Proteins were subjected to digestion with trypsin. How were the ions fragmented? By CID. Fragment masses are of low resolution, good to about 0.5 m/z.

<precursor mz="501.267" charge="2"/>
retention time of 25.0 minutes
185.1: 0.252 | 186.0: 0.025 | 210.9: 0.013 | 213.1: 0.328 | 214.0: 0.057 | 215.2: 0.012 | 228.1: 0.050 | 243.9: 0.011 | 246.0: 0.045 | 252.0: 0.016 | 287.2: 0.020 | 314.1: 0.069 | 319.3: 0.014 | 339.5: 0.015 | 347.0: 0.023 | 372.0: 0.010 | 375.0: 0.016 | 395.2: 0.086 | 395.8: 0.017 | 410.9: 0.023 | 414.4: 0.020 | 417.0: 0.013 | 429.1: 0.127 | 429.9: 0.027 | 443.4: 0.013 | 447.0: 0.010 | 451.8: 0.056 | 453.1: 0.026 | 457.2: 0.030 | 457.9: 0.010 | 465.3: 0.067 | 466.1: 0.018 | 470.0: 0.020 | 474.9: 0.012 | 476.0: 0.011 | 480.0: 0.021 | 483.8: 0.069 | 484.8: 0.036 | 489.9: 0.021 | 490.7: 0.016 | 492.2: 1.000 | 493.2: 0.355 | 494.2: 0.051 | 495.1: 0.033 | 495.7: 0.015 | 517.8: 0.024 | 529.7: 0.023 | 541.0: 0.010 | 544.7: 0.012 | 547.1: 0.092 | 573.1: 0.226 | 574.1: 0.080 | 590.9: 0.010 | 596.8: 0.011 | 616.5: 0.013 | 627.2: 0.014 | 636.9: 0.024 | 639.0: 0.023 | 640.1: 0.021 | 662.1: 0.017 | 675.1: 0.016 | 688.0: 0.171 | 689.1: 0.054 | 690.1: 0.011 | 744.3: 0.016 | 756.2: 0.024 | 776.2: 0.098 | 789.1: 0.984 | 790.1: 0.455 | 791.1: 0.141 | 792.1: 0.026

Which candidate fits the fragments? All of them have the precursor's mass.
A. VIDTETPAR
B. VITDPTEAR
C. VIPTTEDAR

Answer: B
b and y ions matched: 9 for A, 14 for B and 10 for C.

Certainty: 0.99
Peak identities: 246.0 = y2; 573.1 = y5; 688.0 = y6; 789.1 = y7; 395.2 = y7^2+; 213.1 = b2; 314.1 = b3; 429.1 = b4; 756.2 = b7; 185.1 = a2; 492.2 = parent-H2O^2+; 429.9 = b4 13C; 574.1 = y5 13C; 689.1 = y6 13C; 790.1 = y7 13C